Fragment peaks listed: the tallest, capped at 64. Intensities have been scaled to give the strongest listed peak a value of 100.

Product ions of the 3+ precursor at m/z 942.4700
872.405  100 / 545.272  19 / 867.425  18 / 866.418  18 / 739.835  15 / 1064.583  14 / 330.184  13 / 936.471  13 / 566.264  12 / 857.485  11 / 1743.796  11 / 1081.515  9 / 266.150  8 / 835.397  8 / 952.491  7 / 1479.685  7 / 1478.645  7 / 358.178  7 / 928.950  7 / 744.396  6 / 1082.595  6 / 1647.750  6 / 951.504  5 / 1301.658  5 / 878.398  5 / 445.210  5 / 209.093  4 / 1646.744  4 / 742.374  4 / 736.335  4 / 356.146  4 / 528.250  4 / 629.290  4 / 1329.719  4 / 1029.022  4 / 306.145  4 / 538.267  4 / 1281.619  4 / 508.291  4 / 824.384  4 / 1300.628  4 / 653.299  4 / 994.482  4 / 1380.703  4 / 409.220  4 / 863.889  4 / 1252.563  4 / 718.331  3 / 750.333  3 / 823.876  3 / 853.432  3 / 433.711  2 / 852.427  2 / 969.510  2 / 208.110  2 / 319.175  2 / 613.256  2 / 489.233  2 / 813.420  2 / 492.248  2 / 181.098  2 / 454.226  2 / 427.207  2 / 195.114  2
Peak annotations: [(319.18, "y3 +GSR"), (545.27, "y5 +PE"), (866.42, "y8 +PSH"), (433.71, "y8^2"), (994.48, "y9 +Q"), (1252.56, "y11 +EE"), (1478.65, "y13 +PE"), (739.84, "y13^2"), (1646.74, "y15 +PA"), (823.88, "y15^2"), (1743.80, "y16 +P"), (872.41, "y16^2"), (928.95, "y17^2 +I"), (1300.63, "y24^2"), (867.43, "y24^3"), (969.51, "b9"), (1082.60, "b10 +I"), (528.25, "y5-17"), (489.23, "y9-17^2"), (863.89, "y16-17^2"), (208.11, "b2-18"), (209.09, "b2-17"), (306.15, "b3-17"), (566.26, "b5-17"), (653.30, "b6-17"), (852.43, "b8-18"), (951.50, "b9-18"), (952.49, "b9-17"), (1064.58, "b10-18"), (1329.72, "b13-18"), (936.47, "parent-18^3"), (195.11, "internal-PP"), (266.15, "internal-PPA"), (356.15, "internal-PEE"), (358.18, "internal-PPY"), (445.21, "internal-PPYS"), (492.25, "internal-PPAPE"), (824.38, "y15^2 13C"), (1647.75, "y15 13C")]
Putative IDs:
#1 QPPPYSTVVIPPAPEEEQPSHPEGSR (strong)
Elemental formula: C125H189N33O42
Monoisotopic mass: 2824.3668 Da
Explained intensity: 74%

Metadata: The sample was sourced from Homo sapiens. The data were collected using HCD fragmentation.